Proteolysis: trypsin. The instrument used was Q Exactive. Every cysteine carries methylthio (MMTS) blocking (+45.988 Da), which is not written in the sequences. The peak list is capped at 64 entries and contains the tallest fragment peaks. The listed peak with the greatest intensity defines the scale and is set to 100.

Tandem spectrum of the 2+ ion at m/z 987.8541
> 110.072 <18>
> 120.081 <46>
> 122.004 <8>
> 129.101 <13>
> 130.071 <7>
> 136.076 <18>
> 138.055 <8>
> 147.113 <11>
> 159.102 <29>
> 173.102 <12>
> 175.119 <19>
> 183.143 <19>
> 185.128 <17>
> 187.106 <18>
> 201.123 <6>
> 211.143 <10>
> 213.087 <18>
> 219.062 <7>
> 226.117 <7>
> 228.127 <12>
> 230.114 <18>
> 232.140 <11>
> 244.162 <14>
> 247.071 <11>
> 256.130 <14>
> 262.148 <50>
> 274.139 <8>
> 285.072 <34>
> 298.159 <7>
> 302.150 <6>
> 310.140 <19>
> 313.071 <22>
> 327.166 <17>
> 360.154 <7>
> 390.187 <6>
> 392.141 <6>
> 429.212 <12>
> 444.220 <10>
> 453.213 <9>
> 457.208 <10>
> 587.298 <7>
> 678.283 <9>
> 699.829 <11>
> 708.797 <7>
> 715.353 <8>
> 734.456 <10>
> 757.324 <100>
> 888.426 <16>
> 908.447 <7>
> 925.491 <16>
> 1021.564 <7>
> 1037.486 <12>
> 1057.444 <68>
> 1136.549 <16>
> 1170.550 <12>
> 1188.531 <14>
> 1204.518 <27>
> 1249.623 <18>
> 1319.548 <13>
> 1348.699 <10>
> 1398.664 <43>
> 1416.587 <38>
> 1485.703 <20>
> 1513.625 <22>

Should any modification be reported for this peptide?
Nope.

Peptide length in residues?
Peptide length = 16 residues.

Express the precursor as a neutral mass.
Neutral mass: 1973.694 Da; formula: (m/z − 1.00728) × 2.

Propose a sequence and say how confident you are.
CYCPPDFPSALYCDSR, probability 99%

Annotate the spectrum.
757.324 y13++
1057.444 y9
262.148 y2
120.081 F immonium
1416.587 y12
285.072 a2
1204.518 y10
313.071 b2
1513.625 y13
310.140 internal PPD
175.119 y1
136.076 Y immonium
213.087 internal PD
185.128 internal AL
256.130 internal PSA
1319.548 y11
457.208 internal PPDF
360.154 y3-NH3
708.797 y12++

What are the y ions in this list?
y1, y2, y9, y10, y11, y12 and y13.

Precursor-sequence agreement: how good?
The expected m/z is 987.8547, making the error -0.6 ppm.